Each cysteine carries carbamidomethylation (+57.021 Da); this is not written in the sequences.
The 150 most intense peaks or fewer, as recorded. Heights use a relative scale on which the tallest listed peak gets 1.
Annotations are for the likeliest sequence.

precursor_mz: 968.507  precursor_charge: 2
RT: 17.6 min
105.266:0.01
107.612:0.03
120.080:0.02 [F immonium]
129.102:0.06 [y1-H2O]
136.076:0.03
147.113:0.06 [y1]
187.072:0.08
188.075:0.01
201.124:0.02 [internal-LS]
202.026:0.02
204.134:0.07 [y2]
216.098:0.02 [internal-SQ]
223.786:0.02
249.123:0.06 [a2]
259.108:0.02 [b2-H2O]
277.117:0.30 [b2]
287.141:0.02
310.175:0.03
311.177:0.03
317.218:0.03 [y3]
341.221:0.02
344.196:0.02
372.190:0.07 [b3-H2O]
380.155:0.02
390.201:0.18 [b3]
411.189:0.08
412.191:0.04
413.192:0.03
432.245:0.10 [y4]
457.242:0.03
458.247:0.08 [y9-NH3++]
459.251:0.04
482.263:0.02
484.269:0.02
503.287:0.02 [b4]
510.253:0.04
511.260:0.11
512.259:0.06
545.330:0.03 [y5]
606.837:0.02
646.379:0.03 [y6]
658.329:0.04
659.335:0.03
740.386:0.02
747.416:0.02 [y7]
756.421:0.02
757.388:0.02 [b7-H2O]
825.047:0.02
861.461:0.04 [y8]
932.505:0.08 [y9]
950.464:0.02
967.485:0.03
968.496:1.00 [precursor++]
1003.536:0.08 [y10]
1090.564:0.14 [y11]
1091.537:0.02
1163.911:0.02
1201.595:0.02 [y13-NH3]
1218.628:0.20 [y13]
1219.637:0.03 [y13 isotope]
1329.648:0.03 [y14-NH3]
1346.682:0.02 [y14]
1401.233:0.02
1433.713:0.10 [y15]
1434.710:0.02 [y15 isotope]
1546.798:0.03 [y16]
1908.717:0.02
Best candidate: EFILSQGASAANTTLDLGK (near certain)
Mods: none | Formula: C84H138N22O30 | Cleavages seen: 16 of 18 | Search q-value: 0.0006

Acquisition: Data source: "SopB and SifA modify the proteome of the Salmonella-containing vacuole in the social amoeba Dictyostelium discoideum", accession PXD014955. The study covers Dictyostelium discoideum and Salmonella enterica subsp. enterica serovar Typhimurium str. 14028S. Vacuole-enriched fractions run on NuPAGE 4-12% gel, each lane cut into 10 slices, reduced, alkylated, in-gel trypsin digestion, C18 desalting; nano-LC (EASY-nLC 1000, 15 cm C18, 30 min gradient) on Q Exactive Plus, DDA top-10 HCD. Proteins were subjected to digestion with trypsin. These are HCD spectra.